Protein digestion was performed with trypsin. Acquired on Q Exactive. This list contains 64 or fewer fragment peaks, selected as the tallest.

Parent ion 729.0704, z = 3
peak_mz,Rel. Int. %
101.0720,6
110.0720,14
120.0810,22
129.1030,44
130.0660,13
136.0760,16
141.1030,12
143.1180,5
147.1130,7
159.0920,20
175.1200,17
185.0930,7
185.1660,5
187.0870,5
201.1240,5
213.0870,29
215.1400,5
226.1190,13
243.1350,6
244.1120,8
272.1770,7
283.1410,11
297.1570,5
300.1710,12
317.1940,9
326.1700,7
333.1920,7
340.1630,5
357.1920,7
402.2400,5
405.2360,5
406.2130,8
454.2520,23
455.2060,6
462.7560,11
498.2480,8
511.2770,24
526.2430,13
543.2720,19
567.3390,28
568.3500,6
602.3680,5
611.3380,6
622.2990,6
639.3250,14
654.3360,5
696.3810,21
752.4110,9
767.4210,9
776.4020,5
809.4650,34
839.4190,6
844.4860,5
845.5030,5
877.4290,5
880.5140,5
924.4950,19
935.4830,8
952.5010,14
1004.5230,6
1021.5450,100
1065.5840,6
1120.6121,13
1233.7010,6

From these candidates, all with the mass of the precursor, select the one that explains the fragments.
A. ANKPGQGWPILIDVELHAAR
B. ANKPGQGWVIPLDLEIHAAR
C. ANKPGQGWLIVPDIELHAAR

C, namely ANKPGQGWLIVPDIELHAAR. b and y ion matches: 6 for A, 10 for B and 16 for C.

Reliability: 99%
Ion assignments: 1021.5450 [y9], 809.4650 [y7], 213.0870 [PD internal], 567.3390 [y5], 511.2770 [y9++], 454.2520 [y4], 696.3810 [y6], 159.0920 [immonium W], 924.4950 [y8], 175.1200 [y1], 639.3250 [PGQGWL internal], 952.5010 [b9], 110.0720 [immonium H], 526.2430 [PGQGW internal], 226.1190 [b5-NH3++], 1120.6121 [y10], 300.1710 [y3-NH3], 462.7560 [y8++], 283.1410 [PGQ internal], 317.1940 [y3], 935.4830 [b9-NH3], 357.1920 [GWL internal], 185.0930 [PD-CO internal], 326.1700 [PDI internal], 1065.5840 [b10], 1004.5230 [y9-NH3], 1233.7010 [y11], 243.1350 [IE internal], 839.4190 [b8], 101.0720 [immonium Q], 215.1400 [IE-CO internal], 297.1570 [b3-NH3], 405.2360 [y7++], 340.1630 [PGQG internal]